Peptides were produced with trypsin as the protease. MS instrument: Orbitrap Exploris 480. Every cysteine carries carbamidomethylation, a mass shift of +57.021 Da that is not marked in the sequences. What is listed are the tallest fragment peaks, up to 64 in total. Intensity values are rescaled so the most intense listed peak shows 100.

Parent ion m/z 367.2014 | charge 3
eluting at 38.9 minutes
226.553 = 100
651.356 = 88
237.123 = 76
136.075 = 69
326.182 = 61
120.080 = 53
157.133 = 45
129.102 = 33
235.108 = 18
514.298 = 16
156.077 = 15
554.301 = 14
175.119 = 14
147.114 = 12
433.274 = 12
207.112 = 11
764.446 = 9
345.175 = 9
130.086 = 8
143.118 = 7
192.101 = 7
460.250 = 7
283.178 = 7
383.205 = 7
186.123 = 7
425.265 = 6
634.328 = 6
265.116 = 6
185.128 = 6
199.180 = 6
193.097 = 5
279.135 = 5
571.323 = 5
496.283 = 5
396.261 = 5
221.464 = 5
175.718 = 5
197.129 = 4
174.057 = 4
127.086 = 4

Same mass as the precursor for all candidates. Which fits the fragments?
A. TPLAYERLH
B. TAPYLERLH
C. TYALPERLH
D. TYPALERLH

C
The matched b and y ions number 3 for A, 3 for B, 7 for C and 4 for D.

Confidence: high, 99%
Labelled peaks: 651.356 (y5), 237.123 (a2), 136.075 (Y immonium), 326.182 (y5++), 157.133 (internal AL-CO), 235.108 (internal YA), 156.077 (y1), 554.301 (y4), 207.112 (internal YA-CO), 764.446 (y6), 383.205 (internal PER), 425.265 (y3), 634.328 (y5-NH3), 265.116 (b2), 185.128 (internal AL)